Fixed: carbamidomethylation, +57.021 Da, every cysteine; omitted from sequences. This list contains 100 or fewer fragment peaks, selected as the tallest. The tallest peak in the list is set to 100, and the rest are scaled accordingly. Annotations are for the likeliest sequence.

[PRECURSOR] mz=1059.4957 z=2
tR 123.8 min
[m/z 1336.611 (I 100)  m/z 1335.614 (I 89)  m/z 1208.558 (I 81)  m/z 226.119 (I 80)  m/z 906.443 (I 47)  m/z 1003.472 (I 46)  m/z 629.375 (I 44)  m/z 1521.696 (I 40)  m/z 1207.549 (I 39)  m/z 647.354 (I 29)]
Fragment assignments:
647.354 y7
906.443 y9
1207.549 y11
1335.614 y12
1521.696 y14
1003.472 y10-18
226.119 PQ internal
1336.611 y12 13C
Best match: LEEPQSVQWDQMTAASAAR [0.90]
Modifications: none
Chemical formula: C89H140N26O32S
Mass error: -3.7 ppm
Bond coverage: 5 of 18
Protein match: Tetratricopeptide repeat protein (PA1069, Q9I4Q5)
Organism: Pseudomonas aeruginosa

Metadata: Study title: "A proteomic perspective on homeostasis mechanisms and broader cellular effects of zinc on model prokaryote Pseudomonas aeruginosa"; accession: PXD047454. The sample is from Pseudomonas aeruginosa PAO1. Proteomic study of how zinc availability affects Pseudomonas aeruginosa, comparing cultures grown in M9 minimal medium with or without 14.2 µM added Zn2+. Strain MPAO1 and a cntM knockout unable to make the zinc-complexing metabolite pseudopaline were used, with biological triplicates analysed by both DDA and DIA. Experimental condition: material: cells; medium: M9 minimal medium; time: 16 h (mid-log phase). The peptides result from digestion with trypsin. Spectra were acquired on Q Exactive.